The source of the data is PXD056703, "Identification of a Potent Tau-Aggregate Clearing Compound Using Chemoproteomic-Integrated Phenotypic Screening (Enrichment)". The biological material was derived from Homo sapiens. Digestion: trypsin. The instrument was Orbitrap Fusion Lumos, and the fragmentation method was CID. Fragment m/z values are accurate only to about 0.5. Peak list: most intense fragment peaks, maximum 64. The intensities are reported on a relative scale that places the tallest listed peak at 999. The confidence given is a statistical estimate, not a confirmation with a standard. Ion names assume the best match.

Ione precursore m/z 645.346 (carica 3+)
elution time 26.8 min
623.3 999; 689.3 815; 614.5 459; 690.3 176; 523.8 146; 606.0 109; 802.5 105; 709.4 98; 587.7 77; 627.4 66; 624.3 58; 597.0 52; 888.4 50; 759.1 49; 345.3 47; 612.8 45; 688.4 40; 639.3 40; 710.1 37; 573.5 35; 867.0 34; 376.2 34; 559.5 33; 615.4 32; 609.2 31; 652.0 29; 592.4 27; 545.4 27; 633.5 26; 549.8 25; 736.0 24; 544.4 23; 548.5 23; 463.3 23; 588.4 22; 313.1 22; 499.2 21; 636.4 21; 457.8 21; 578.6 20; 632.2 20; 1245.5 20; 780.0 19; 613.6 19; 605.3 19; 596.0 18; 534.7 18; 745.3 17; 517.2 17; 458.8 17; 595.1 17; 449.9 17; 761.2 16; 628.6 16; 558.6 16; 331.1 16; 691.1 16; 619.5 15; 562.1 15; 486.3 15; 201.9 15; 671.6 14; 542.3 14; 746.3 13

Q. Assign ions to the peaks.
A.
376.2	y1 +K[TMT6plex]
463.3	y2 +S
592.4	y3 +E
689.3	y4 +P
345.3	y4++
523.8	y5++ +K[TMT6plex]
559.5	y6++ +A
587.7	y7++ +G
652.0	y8++ +Q
709.4	y9++ +D
759.1	y10++ +V
802.5	y11++ +S
867.0	y12++ +E
888.4	b9
1245.5	b10 +K[TMT6plex]
623.3	b10++
313.1	b3-H2O
499.2	b5-H2O
614.5	b10-H2O++
690.3	y4 13C

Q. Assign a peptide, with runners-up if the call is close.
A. NSESVDQGAK[TMT6plex]PESK[TMT6plex]
Posterior probability: 0.99

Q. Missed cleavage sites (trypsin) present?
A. Zero.

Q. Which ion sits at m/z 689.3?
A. m/z 689.3: y4, the last 4 residues (PESK), charge 1+.

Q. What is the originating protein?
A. Protein FAM114A2 (FAM114A2, Q9NRY5), residues 29 to 42.